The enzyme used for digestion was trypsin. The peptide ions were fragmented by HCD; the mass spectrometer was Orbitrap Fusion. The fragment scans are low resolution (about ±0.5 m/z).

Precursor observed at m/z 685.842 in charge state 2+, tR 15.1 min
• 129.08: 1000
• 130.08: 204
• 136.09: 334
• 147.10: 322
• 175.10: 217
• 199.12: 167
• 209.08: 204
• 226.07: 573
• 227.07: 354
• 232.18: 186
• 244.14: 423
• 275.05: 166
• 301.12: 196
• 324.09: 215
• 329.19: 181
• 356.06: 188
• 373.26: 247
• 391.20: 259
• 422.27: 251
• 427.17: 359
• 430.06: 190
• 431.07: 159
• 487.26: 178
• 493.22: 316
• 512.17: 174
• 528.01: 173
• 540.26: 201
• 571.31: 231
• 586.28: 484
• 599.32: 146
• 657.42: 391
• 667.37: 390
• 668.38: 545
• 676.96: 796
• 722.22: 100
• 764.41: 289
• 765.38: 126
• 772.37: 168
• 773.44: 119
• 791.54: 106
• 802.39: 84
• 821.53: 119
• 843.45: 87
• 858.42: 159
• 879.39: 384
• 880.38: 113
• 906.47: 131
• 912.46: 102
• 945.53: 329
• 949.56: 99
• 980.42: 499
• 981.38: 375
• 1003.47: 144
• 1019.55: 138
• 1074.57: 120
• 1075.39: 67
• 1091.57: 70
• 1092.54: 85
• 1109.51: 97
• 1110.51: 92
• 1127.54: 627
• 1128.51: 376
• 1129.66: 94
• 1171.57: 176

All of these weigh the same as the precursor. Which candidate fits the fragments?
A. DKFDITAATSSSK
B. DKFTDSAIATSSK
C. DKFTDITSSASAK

DKFTDSAIATSSK, candidate B. Looking at matched b and y ions, we get 6 for A, 11 for B and 8 for C.

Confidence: 0.99
Peaks accounted for: 129.08 (y1-H2O); 147.10 (y1); 226.07 (b2-H2O); 244.14 (b2); 373.26 (b3-H2O); 391.20 (b3); 422.27 (y4); 493.22 (y5); 676.96 (prec-H2O++); 764.41 (y8); 879.39 (y9); 880.38 (y9 M+1); 949.56 (b9); 980.42 (y10); 981.38 (y10 M+1); 1109.51 (y11-H2O or a11); 1127.54 (y11); 1128.51 (y11 M+1)